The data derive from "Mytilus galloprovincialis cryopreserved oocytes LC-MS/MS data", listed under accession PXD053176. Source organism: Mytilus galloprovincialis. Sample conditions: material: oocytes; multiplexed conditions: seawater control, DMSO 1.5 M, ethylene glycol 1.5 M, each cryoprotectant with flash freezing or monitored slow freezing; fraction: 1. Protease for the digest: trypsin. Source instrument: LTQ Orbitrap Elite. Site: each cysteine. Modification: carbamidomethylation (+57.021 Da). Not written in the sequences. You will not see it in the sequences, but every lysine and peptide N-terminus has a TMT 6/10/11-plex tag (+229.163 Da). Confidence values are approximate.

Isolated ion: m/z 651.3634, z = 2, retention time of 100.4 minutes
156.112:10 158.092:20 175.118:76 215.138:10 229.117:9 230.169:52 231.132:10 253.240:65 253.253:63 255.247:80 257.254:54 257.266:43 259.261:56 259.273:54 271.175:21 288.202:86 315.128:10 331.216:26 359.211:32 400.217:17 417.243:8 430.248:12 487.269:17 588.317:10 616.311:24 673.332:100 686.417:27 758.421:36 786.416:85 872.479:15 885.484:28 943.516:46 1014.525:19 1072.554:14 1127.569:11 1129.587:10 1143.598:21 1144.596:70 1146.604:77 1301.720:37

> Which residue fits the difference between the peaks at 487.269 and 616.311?
Spacing 129.042 -> glutamate (E), residue mass 129.043.

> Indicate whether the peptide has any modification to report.
No, nothing to report.

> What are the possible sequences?
EAGEGLVELR - 99%

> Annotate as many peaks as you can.
673.332 [b(5)], 288.202 [y(2)], 786.416 [b(6)], 175.118 [y(1)], 230.169 [intact tag], 943.516 [y(9)], 1301.720 [parent], 758.421 [a(6)], 359.211 [b(1)], 885.484 [b(7)], 686.417 [y(6)], 331.216 [a(1)], 616.311 [b(4)], 271.175 [y(2)-NH3], 158.092 [y(1)-NH3], 1014.525 [b(8)], 487.269 [b(3)], 400.217 [y(3)-NH3], 872.479 [y(8)], 430.248 [b(2)], 315.128 [AGEG internal], 588.317 [a(4)], 229.117 [VE internal], 417.243 [y(3)]

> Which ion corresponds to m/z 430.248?
The peak at m/z 430.248 belongs to b(2), i.e. the first 2 residues (EA), charge 1+.

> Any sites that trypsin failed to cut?
None.

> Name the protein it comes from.
Prohibitin (MGAL_10B041228, A0A8B6G5S6), residues 228 to 237 (other genes whose proteins hold it: 1).